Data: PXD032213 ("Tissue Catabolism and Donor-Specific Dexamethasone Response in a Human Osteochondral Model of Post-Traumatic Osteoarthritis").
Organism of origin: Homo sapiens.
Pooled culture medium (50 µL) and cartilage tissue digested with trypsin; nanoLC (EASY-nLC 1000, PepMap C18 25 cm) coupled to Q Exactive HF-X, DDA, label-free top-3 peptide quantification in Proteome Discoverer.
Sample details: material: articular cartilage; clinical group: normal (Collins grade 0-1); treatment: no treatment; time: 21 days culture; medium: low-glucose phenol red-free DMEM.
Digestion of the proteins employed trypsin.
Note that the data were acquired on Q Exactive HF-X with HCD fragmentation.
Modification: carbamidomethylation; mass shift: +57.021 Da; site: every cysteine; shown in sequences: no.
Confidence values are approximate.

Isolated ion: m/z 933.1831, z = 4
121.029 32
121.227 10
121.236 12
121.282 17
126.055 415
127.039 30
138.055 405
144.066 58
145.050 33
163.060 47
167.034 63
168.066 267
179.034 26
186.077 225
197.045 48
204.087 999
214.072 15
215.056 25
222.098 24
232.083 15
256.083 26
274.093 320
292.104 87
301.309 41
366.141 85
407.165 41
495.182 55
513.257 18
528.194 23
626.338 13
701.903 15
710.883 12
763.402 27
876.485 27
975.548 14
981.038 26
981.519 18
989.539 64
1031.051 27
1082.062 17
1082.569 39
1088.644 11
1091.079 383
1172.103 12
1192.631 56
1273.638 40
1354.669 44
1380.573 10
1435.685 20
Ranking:
1. NSFN(+1751.62)ISNLLVLHLSHNR [0.90]
Mods: an N-glycan of composition HexNAc4Hex4NeuAc1 on N4
Precursor error: +6.6 ppm
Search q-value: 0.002
From protein: Prolargin (PRELP, P51888)
Taxon: Homo sapiens
Precursor neutral mass: 3728.703 Da
Order not shown by the fragments: N1-I5, S6-L8, S14-R17
Peak labels: 204.087 HexNAc, 138.055 HexNAc fragment, 1091.079 Y1++, 274.093 NeuAc-H2O, 168.066 HexNAc-2H2O, 186.077 HexNAc-H2O, 292.104 NeuAc, 366.141 HexHexNAc, 989.539 Y0++, 144.066 HexNAc fragment, 1192.631 Y2++, 1354.669 Y4++, 1273.638 Y3++, 876.485 y7+, 763.402 y6+, 528.194 Hex2HexNAc, 1435.685 Y5++, 513.257 y4+, 701.903 y12++, 975.548 y8+, 626.338 y5+, 1088.644 y9+